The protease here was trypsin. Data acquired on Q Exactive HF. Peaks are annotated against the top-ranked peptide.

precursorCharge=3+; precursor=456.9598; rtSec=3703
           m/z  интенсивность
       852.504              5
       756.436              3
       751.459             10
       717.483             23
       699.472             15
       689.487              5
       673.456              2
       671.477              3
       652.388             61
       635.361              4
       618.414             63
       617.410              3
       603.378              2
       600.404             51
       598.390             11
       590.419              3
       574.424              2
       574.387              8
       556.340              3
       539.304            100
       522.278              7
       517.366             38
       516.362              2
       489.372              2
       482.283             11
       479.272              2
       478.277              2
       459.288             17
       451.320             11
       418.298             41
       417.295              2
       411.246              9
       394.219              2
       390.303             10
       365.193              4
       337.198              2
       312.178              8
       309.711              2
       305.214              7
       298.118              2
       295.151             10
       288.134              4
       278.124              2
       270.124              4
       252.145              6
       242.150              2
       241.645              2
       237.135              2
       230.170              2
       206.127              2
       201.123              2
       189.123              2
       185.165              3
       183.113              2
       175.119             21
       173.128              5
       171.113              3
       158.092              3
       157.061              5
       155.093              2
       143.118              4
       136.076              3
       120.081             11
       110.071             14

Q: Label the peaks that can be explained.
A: y1 175.119; y2 312.178; y3 411.246; y3^2 206.127; y4 482.283; y4^2 241.645; y5 539.304; y6 652.388; y7 751.459; y8 852.504; b1 418.298; b2 517.366; b3 618.414; b4 717.483; y1-17 158.092; y2-17 295.151; y3-17 394.219; y5-17 522.278; y6-17 635.361; b3-18 600.404; b4-18 699.472; a1 390.303; a2 489.372; a3 590.419; a4 689.487; internal LG-28 143.118; internal LG 171.113; internal VT-28 173.128; internal VT-18 183.113; internal VT 201.123; internal VH 237.135; internal LGA 242.150; internal GAVH 365.193; imm H 110.071; tag ion 305.214

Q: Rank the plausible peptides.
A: (tmtpro)-IVTVLGAVHR
Estimated confidence: high, 99%

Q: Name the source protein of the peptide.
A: Platelet-activating factor acetylhydrolase 2, cytoplasmic (Pafah2, P83006), residues 304 to 313.